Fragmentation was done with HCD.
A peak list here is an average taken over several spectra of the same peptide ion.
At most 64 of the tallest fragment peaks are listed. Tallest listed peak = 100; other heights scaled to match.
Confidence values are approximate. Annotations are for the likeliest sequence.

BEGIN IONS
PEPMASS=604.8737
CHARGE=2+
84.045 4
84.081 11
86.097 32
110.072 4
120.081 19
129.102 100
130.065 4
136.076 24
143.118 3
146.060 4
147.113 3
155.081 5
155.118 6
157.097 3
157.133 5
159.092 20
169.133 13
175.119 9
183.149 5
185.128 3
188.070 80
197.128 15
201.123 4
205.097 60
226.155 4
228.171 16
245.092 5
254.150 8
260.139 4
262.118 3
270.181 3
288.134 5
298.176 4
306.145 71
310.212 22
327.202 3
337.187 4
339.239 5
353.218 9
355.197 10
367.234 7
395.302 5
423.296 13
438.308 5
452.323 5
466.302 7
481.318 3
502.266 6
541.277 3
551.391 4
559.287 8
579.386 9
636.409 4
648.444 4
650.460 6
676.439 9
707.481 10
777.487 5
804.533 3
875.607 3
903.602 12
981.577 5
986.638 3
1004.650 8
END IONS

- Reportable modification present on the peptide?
  No, none to report.

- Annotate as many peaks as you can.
  205.097 -> y1; 306.145 -> y2; 502.266 -> y4; 559.287 -> y5; 981.577 -> y9; 228.171 -> b2; 650.460 -> b6; 707.481 -> b7; 804.533 -> b8; 903.602 -> b9; 1004.650 -> b10; 288.134 -> y2-H2O; 541.277 -> y5-H2O; 986.638 -> b10-H2O; 875.607 -> a9; 254.150 -> internal GPV; 298.176 -> internal PVT; 310.212 -> internal PVL; 355.197 -> internal GPVT; 367.234 -> internal LGPV; 423.296 -> internal PVLL; 438.308 -> internal KPVL; 84.081 -> imm. K-NH3; 86.097 -> imm. L/I; 159.092 -> imm. W

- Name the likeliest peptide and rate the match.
  VKPVLLGPVTW
Est. probability: 99%

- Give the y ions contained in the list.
  y1, y2, y4, y5 and y9.

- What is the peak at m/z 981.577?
  What appears at m/z 981.577 is y9, namely the last 9 residues (PVLLGPVTW), charge 1+.

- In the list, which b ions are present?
  b2, b6, b7, b8, b9 and b10.

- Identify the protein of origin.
  5-methyltetrahydropteroyltriglutamate--homocysteine methyltransferase (metE, P25665), residues 157 to 167.